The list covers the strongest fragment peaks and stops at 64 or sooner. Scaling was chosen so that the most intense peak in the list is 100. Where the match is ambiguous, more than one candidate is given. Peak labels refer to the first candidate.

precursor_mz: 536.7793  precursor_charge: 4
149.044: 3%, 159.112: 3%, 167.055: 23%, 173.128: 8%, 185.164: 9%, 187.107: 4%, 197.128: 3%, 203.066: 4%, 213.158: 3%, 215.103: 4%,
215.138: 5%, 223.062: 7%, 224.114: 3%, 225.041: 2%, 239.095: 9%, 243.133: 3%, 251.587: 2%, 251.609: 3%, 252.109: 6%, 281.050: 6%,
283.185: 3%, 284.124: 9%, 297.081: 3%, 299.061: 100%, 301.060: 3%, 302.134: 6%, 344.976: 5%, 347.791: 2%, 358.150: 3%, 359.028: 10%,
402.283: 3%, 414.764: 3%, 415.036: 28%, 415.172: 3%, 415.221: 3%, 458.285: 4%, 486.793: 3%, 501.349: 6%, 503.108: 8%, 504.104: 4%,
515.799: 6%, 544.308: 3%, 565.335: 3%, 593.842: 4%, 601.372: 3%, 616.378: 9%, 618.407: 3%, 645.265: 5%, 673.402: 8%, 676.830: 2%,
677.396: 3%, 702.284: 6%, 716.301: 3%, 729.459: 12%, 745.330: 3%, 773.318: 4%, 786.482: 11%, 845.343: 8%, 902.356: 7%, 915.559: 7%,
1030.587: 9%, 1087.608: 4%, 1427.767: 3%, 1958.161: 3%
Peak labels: y3 +VRK = 402.283, y4 +V = 501.349, y5 +D = 616.378, y6 +L = 729.459, y7(2+) +V = 414.764, y8 +S = 915.559, y8(2+) = 458.285, y9 +D = 1030.587, y9(2+) = 515.799, y10(2+) +V = 565.335, b2 +[Carbamidomethyl]-GH = 252.109, b3 +Y = 415.172, b5 +TE = 645.265, b6 +G = 702.284, b7 +A = 773.318, b8 +E = 902.356, y12-H2O(2+) = 677.396, a2 = 224.114, a7 = 745.330, int VDS-H2O = 284.124, int VDS = 302.134, int LVDS = 415.221
First choice: [Carbamidomethyl]-GHYTEGAELVDSVLDVVRK [uncertain]; or GH[Carbamidomethyl]YTEGAELVDSVLDVVRK [outside chance]
Precursor neutral mass: 2143.088 Da

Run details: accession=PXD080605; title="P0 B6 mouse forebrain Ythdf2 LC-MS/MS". Organism: Mus musculus. Experimental condition: strain: C57BL/6; material: forebrain; time: postnatal day 0; genotype: wild type; treatment: Ythdf2 antibody pull-down; extract: co-immunoprecipitation, in-gel digest. enzyme=trypsin. Tandem mass spectra were obtained on Q Exactive Plus by means of HCD fragmentation.